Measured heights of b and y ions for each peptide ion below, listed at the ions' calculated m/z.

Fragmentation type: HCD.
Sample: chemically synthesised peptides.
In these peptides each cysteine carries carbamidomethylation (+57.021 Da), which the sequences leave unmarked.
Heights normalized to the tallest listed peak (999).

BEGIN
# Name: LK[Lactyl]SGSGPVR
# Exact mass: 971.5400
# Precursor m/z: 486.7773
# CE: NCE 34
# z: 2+
m/e | Relative | annotation
----- | ----- | -----
175.119 | 40 | y1
274.187 | 2 | y2
314.207 | 108 | b2
371.240 | 10 | y3
401.239 | 26 | b3
428.262 | 34 | y4
430.235 | 51 | y8(2+)
515.294 | 30 | y5
545.293 | 1 | b5
572.315 | 163 | y6
602.314 | 2 | b6
659.347 | 999 | y7
859.463 | 139 | y8
END

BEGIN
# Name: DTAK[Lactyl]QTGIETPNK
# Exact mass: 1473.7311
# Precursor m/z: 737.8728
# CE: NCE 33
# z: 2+
m/e | Relative | annotation
----- | ----- | -----
147.113 | 102 | y1
217.082 | 233 | b2
261.156 | 143 | y2
288.119 | 68 | b3
358.208 | 999 | y3
430.230 | 50 | y8(2+)
459.256 | 460 | y4
488.235 | 167 | b4
588.299 | 162 | y5
594.317 | 74 | y10(2+)
616.294 | 39 | b5
701.383 | 83 | y6
717.341 | 36 | b6
758.404 | 482 | y7
774.363 | 31 | b7
859.452 | 749 | y8
887.447 | 35 | b8
987.511 | 518 | y9
1187.627 | 241 | y10
1258.664 | 96 | y11
END

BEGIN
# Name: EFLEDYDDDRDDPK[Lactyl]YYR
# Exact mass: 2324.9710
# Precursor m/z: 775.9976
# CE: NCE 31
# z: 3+
m/e | Relative | annotation
----- | ----- | -----
175.119 | 222 | y1
251.126 | 8 | y3(2+)
277.118 | 631 | b2
338.182 | 68 | y2
390.202 | 76 | b3
399.711 | 46 | y5(2+)
501.246 | 112 | y3
519.245 | 7 | b4
592.788 | 313 | y8(2+)
650.302 | 384 | y9(2+)
701.362 | 22 | y4
707.276 | 3 | b11(2+)
707.815 | 195 | y10(2+)
765.329 | 222 | y11(2+)
798.414 | 999 | y5
846.860 | 604 | y12(2+)
904.374 | 908 | y13(2+)
913.441 | 133 | y6
968.895 | 832 | y14(2+)
1025.437 | 582 | y15(2+)
1028.468 | 43 | y7
1098.971 | 24 | y16(2+)
1142.416 | 2 | b9
1299.596 | 5 | y9
1528.571 | 6 | b12
END

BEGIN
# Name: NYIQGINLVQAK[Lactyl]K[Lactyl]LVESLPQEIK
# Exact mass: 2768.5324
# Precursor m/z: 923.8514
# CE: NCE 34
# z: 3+
m/e | Relative | annotation
----- | ----- | -----
147.113 | 179 | y1
260.197 | 130 | y2
278.114 | 335 | b2
389.239 | 107 | y3
391.198 | 267 | b3
517.298 | 45 | y4
519.256 | 44 | b4
576.278 | 64 | b5
614.351 | 999 | y5
689.362 | 74 | b6
727.435 | 172 | y6
803.405 | 61 | b7
814.467 | 238 | y7
916.489 | 59 | b8
943.509 | 320 | y8
1015.557 | 113 | b9
1042.578 | 289 | y9
1155.662 | 345 | y10
1214.653 | 61 | b11
1355.778 | 134 | y11
1414.769 | 55 | b12
1555.894 | 43 | y12
END

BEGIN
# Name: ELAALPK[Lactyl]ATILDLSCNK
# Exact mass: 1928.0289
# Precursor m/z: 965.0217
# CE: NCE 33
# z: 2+
m/e | Relative | annotation
----- | ----- | -----
147.113 | 44 | y1
243.134 | 509 | b2
261.156 | 128 | y2
314.171 | 999 | b3
385.208 | 926 | b4
421.186 | 11 | y3
498.292 | 106 | b5
795.461 | 14 | b7
END

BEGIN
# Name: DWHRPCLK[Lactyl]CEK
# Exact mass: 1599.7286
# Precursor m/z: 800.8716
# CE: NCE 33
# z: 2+
m/e | Relative | annotation
----- | ----- | -----
147.113 | 497 | y1
276.155 | 301 | y2
302.114 | 85 | b2
436.186 | 200 | y3
439.172 | 463 | b3
595.274 | 999 | b4
663.298 | 60 | b9(2+)
727.819 | 130 | b10(2+)
END